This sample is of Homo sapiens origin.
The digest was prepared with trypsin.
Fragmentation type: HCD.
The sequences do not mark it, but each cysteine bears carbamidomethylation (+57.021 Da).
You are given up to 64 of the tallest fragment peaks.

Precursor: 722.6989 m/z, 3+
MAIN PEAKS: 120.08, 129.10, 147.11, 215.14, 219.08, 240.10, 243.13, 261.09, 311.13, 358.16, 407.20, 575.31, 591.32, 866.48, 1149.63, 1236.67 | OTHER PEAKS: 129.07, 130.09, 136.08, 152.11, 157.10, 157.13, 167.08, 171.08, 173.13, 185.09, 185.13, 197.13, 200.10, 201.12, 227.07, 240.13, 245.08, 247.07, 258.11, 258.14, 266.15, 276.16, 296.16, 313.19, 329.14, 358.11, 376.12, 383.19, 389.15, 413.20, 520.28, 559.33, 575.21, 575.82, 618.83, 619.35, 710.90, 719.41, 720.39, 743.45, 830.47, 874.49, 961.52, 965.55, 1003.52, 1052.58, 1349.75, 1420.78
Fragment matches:
y1	147.11
y2	276.16
y3	407.20
y4	520.28
y5	591.32
y5²⁺	296.16
y6	719.41
y7	866.48
y8	965.55
y9	1052.58
y10	1149.63
y10²⁺	575.31
y11	1236.67
y11²⁺	618.83
y12	1349.75
y13	1420.78
y13²⁺	710.90
b2	243.13
b3	358.16
y1-H2O	129.10
y1-NH3	130.09
y2-H2O	258.14
a2	215.14
internal-SP-CO	157.10
internal-AL-CO	157.13
internal-SP-H2O	167.08
internal-LS-CO	173.13
internal-SP	185.09
internal-AL	185.13
internal-QA	200.10
internal-LS	201.12
internal-DM-CO	219.08
internal-ED-H2O	227.07
internal-EQ-H2O	240.10
internal-ED	245.08
internal-DM	247.07
internal-EQ	258.11
internal-ME	261.09
internal-EQA-H2O	311.13
internal-QAL	313.19
internal-EQA	329.14
internal-EDM	376.12
internal-MEQ	389.15
immonium F	120.08
Putative peptide: LEDMEQALSPSVFKAIMEK
How sure: 0.99
PTMs: none | Calculated monoisotopic mass: 2165.0748 Da | Explained intensity: 82% | Cleavages seen: 15 of 18 | Protein's organism: Homo sapiens | Measured neutral mass: 2165.075 Da | Residues whose order the peaks leave open: L1-E2, M4-Q6